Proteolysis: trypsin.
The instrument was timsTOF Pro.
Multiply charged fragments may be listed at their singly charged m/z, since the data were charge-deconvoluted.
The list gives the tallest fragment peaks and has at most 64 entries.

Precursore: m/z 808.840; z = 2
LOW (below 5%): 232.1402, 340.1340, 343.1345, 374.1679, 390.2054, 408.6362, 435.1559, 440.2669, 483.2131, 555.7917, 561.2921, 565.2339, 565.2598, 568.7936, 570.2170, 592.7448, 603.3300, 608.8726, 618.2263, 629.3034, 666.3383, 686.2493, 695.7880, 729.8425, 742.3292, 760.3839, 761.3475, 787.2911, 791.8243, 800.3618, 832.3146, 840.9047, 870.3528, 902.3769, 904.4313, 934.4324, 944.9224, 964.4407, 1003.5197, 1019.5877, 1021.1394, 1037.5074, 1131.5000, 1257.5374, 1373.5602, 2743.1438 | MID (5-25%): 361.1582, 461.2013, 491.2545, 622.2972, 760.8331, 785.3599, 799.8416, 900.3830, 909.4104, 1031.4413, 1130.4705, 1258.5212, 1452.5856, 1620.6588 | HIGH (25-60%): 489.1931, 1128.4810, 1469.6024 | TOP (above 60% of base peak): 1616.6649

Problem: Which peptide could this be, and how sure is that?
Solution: {"FPDEPMDYMTTNR": "99%"}

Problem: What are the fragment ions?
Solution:
390.2054: y3
491.2545: y4
622.2972: y5
785.3599: y6
900.3830: y7
1031.4413: y8
1128.4810: y9
1257.5374: y10
1469.6024: y12
489.1931: b4
832.3146: b7
1452.5856: y12-NH3
461.2013: a4
799.8416: p-H2O²⁺
1616.6649: p

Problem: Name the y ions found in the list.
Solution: y3, y4, y5, y6, y7, y8, y9, y10 and y12.